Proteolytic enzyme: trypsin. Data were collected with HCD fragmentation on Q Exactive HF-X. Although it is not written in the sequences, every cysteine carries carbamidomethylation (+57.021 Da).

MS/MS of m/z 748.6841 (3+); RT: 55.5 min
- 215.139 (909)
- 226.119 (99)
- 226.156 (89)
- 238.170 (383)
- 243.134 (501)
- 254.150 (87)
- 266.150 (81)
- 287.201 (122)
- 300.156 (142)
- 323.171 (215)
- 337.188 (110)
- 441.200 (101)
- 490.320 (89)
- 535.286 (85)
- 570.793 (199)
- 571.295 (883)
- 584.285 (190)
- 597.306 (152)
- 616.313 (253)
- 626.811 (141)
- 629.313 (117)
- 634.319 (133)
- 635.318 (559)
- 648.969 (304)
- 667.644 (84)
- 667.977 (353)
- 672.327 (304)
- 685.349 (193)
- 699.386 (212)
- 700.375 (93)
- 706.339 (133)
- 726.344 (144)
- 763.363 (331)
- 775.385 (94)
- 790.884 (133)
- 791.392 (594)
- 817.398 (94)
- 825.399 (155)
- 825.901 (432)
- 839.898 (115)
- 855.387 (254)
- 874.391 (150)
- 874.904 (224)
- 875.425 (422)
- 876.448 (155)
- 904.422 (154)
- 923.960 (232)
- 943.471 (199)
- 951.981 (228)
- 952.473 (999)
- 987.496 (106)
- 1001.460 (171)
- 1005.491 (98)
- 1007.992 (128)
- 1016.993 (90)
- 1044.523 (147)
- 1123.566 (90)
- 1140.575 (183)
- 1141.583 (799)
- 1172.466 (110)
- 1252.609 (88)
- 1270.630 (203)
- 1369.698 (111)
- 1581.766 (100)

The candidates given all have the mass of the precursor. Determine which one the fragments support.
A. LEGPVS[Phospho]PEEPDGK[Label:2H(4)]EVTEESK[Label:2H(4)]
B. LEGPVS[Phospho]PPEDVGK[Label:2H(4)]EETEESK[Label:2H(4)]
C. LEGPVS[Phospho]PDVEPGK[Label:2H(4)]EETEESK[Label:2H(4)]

It's C: LEGPVS[Phospho]PDVEPGK[Label:2H(4)]EETEESK[Label:2H(4)]. Matches (b and y ions) = 9 for A, 12 for B and 17 for C.

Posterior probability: 99%
Marked peaks: 238.170 is y2+, 597.306 is y5+, 726.344 is y6+, 855.387 is y7+, 987.496 is y8+, 1044.523 is y9+, 1141.583 is y10+, 571.295 is y10++, 1270.630 is y11+, 1369.698 is y12+, 685.349 is y12++, 1581.766 is y14+, 791.392 is y14++, 648.969 is y17+++, 1001.460 is y18++, 667.977 is y18+++, 243.134 is b2+, 300.156 is b3+, 874.904 is b16++, 1123.566 is y10-H2O+, 1252.609 is y11-H2O+, 626.811 is y11-H2O++, 875.425 is y16-H3PO4++, 923.960 is y17-H3PO4++, 952.473 is y18-H3PO4++, 1016.993 is y19-H3PO4++, 876.448 is b9-H3PO4+, 1005.491 is b10-H3PO4+, 775.385 is b15-H3PO4++, 825.901 is b16-H3PO4++, 215.139 is a2+, 254.150 is GPV internal, 287.201 is PGK[Label:2H(4)] internal, 441.200 is PDVE internal